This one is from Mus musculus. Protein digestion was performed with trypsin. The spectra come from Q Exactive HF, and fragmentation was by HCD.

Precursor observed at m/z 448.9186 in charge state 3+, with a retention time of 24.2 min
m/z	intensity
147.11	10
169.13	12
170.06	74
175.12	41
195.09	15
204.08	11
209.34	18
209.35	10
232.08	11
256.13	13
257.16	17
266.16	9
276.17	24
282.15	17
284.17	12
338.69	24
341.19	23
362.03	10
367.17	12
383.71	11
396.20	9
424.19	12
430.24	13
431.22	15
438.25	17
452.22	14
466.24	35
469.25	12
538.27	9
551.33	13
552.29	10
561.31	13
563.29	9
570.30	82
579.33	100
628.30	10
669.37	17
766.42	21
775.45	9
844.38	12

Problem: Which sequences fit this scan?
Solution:
- AGTHVLPVTQGHK, probability 99%

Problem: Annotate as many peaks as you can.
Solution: [(147.11, "y(1)"), (195.09, "internal GH"), (266.16, "y(2)-H2O"), (284.17, "y(2)"), (338.69, "b(7)²⁺"), (341.19, "y(3)"), (367.17, "b(4)"), (383.71, "y(7)²⁺"), (424.19, "internal TQGH"), (438.25, "a(5)"), (452.22, "y(4)-NH3"), (466.24, "b(5)"), (469.25, "y(4)"), (551.33, "a(6)"), (552.29, "y(5)-H2O"), (561.31, "b(6)-H2O"), (570.30, "y(5)"), (579.33, "b(6)"), (669.37, "y(6)"), (766.42, "y(7)"), (775.45, "b(8)")]

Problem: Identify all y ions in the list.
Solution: y1, y2, y3, y4, y5, y6 and y7.

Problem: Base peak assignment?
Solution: What appears at m/z 579.33 is b(6), namely the first 6 residues (AGTHVL), charge 1+.